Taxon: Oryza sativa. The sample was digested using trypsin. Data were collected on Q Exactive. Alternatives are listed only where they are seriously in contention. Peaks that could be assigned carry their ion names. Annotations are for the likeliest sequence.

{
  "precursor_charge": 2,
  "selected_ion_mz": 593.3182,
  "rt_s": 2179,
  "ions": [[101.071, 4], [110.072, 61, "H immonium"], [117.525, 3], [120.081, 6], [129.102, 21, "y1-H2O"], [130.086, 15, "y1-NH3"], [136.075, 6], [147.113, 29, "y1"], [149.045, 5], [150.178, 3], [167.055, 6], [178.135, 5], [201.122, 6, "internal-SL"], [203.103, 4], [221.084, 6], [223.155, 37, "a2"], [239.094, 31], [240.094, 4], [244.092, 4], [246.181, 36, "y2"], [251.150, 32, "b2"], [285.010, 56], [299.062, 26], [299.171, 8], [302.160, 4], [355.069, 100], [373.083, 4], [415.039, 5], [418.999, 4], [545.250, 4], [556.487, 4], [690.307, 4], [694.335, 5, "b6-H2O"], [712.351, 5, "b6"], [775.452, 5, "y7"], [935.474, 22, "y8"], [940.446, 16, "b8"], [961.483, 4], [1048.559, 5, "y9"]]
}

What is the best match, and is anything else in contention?
HLC(cam)TSLLDVK - 99%

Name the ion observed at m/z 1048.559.
m/z 1048.559, ion y9, the last 9 residues (LCTSLLDVK), charge 1+.

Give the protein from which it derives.
FAD synthase (OsJ_01171, B9EV21), residues 426 to 435; number of other genes with the same peptide: 1.

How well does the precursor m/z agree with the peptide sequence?
The computed m/z is 593.3184; the error is therefore -0.4 ppm.

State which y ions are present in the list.
y1, y2, y7, y8 and y9.